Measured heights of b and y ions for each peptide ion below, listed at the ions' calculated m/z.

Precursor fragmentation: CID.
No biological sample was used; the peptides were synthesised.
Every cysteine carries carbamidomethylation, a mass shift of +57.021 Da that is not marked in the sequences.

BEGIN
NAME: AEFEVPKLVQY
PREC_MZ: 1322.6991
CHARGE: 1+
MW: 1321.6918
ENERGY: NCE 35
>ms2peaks
409.208   5 "y3"
477.198   46 "b4"
522.292   8 "y4"
576.266   81 "b5"
650.387   20 "y5"
673.319   10 "b6"
747.440   999 "y6"
801.414   26 "b7"
846.508   119 "y7"
914.498   385 "b8"
975.551   18 "y8"
1013.567   431 "b9"
1122.619   141 "y9"
1141.625   176 "b10"
1251.662   3 "y10"
END

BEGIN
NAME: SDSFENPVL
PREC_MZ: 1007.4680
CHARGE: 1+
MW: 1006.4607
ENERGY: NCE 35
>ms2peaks
290.098   4 "b3"
328.223   131 "y3"
437.167   17 "b4"
442.266   206 "y4"
566.209   63 "b5"
571.309   37 "y5"
680.252   654 "b6"
718.377   36 "y6"
777.305   130 "b7"
805.409   125 "y7"
876.373   999 "b8"
920.436   2 "y8"
END

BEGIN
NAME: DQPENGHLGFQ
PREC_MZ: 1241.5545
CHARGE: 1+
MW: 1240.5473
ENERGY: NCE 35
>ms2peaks
464.250   19 "y4"
470.188   3 "b4"
584.231   4 "b5"
601.309   93 "y5"
641.253   16 "b6"
658.331   81 "y6"
772.374   132 "y7"
778.311   260 "b7"
891.396   615 "b8"
901.416   24 "y8"
948.417   205 "b9"
998.469   999 "y9"
1095.485   899 "b10"
1126.528   158 "y10"
END

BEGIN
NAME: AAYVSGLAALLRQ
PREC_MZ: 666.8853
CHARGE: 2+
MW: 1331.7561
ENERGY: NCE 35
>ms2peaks
303.178   485 "y2"
306.145   130 "b3"
336.214   1 "y6++"
405.213   186 "b4"
416.262   529 "y3"
421.266   8 "y8++"
492.245   211 "b5"
529.346   355 "y4"
549.267   91 "b6"
595.848   104 "y11++"
600.383   447 "y5"
631.367   6 "y12++"
662.351   1 "b7"
671.420   218 "y6"
733.388   612 "b8"
784.504   71 "y7"
804.425   527 "b9"
841.525   218 "y8"
917.509   790 "b10"
928.557   302 "y9"
1027.626   62 "y10"
1030.593   999 "b11"
1186.694   848 "b12"
1190.689   13 "y11"
1261.726   1 "y12"
END

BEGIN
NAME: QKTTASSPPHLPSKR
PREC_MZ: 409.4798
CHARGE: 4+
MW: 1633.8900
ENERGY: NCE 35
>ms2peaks
129.084   6 "b2++"
152.111   1 "y2++"
175.119   19 "y1"
200.799   2 "y5+++"
230.132   2 "b4++"
244.153   40 "y4++"
246.485   4 "y6+++"
257.161   40 "b2"
265.650   44 "b5++"
300.695   55 "y5++"
303.214   2 "y2"
309.166   14 "b6++"
311.187   165 "y8+++"
340.198   120 "y9+++"
345.845   13 "b10+++"
352.682   35 "b7++"
358.208   4 "b3"
369.209   131 "y10+++"
369.224   131 "y6++"
383.540   65 "b11+++"
390.246   10 "y3"
392.888   28 "y11+++"
401.209   999 "b8++"
415.891   3 "b12+++"
417.751   68 "y7++"
426.570   2 "y12+++"
459.256   7 "b4"
460.253   7 "y13+++"
466.277   368 "y8++"
487.299   127 "y4"
487.600   127 "b14+++"
502.951   14 "y14+++"
509.793   195 "y9++"
518.265   25 "b10++"
530.293   24 "b5"
553.309   182 "y10++"
574.807   9 "b11++"
588.828   20 "y11++"
600.383   20 "y5"
617.325   12 "b6"
623.333   1 "b12++"
689.875   4 "y13++"
704.357   11 "b7"
737.442   2 "y6"
834.494   2 "y7"
931.547   1 "y8"
1018.579   1 "y9"
END

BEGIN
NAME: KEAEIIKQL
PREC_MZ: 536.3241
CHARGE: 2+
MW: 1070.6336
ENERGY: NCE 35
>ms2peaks
229.616   1 "b4++"
251.173   1 "y4++"
258.145   78 "b2"
260.160   197 "y2"
286.158   6 "b5++"
307.715   2 "y5++"
329.182   26 "b3"
342.700   3 "b6++"
388.255   295 "y3"
458.225   81 "b4"
470.777   334 "b8++"
501.340   170 "y4"
571.309   252 "b5"
614.424   119 "y5"
684.393   795 "b6"
743.466   53 "y6"
812.488   999 "b7"
814.503   366 "y7"
940.546   14 "b8"
943.546   272 "y8"
END

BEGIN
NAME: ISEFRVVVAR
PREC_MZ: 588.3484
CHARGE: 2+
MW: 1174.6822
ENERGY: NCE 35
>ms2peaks
175.119   51 "y1"
201.123   11 "b2"
246.156   25 "y2"
272.184   4 "y5++"
317.171   1 "b5++"
330.166   9 "b3"
345.224   52 "y3"
350.235   13 "y6++"
366.706   2 "b6++"
416.240   12 "b7++"
423.769   999 "y7++"
444.293   126 "y4"
465.774   6 "b8++"
477.234   7 "b4"
488.290   37 "y8++"
501.293   26 "b9++"
531.806   57 "y9++"
543.361   199 "y5"
633.336   56 "b5"
699.462   4 "y6"
732.404   29 "b6"
831.472   83 "b7"
846.531   4 "y7"
930.541   111 "b8"
975.573   6 "y8"
1001.578   225 "b9"
1062.605   2 "y9"
END

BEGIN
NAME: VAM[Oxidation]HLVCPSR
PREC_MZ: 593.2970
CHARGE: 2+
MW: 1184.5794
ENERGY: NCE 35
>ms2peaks
171.113   37 "b2"
175.119   33 "y1"
262.151   109 "y2"
318.148   73 "b3"
334.183   28 "b6++"
359.204   778 "y3"
434.727   203 "y7++"
455.207   122 "b4"
462.725   110 "b8++"
508.244   997 "y8++"
519.234   879 "y4"
543.763   377 "y9++"
568.291   746 "b5"
618.303   999 "y5"
667.360   419 "b6"
731.387   712 "y6"
827.390   451 "b7"
868.446   627 "y7"
924.443   117 "b8"
1011.475   104 "b9"
1015.481   70 "y8"
END

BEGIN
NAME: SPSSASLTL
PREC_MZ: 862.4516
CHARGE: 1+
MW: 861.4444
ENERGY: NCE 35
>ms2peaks
272.124   38 "b3"
346.234   7 "y3"
359.156   68 "b4"
430.193   258 "b5"
433.266   13 "y4"
504.303   39 "y5"
517.225   206 "b6"
591.335   66 "y6"
630.309   961 "b7"
678.367   230 "y7"
731.357   999 "b8"
775.420   39 "y8"
END